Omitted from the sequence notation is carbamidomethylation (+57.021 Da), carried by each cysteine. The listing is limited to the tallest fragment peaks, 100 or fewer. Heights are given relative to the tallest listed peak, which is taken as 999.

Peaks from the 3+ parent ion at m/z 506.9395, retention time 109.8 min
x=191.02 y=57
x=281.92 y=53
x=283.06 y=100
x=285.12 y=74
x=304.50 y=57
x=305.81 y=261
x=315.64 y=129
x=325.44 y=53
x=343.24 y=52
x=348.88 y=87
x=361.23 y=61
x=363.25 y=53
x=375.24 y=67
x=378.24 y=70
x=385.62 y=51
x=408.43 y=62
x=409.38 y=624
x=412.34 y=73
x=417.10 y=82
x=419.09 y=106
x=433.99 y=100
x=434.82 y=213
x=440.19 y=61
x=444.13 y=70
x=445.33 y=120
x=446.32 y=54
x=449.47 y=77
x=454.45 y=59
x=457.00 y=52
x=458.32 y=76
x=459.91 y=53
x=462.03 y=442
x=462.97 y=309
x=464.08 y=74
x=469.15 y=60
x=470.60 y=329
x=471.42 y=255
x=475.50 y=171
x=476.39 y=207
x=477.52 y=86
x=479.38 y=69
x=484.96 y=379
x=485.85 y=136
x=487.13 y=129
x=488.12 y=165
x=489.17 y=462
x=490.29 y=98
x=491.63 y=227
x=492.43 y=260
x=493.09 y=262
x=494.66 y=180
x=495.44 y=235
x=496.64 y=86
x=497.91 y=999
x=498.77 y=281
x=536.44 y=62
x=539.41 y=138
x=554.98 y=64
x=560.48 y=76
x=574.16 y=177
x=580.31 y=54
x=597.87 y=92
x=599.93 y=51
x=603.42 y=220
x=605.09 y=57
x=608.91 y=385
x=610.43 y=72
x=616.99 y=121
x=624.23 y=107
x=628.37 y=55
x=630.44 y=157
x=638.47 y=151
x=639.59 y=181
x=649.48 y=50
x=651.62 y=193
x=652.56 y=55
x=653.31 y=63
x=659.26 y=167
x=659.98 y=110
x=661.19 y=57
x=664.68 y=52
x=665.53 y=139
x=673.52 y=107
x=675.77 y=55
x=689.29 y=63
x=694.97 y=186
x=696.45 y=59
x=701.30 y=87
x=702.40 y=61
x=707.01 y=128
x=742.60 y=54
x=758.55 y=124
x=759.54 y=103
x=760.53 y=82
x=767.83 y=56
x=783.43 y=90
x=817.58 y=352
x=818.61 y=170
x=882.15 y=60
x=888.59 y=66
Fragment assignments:
888.59  y8
817.58  b8
409.38  b8^2
630.44  b12^2
818.61  b8 M+1
Putative IDs:
1) DGVVIFEGEVDVLK	50%
2) AEAVVCAPALFLEK isolated at M+1	15%
Different peptides fit this precursor.
Neutral mass: 1517.797 Da

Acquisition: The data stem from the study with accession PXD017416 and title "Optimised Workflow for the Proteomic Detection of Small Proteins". Sample from Bacillus subtilis subsp. subtilis str. 168. Experimental condition: strain: 168 trp+; material: cells; extract: Lys-C digest; method: LTQ Orbitrap Elite, CID. Fragmentation mode: CID. Fragment tolerance: 0.5 m/z.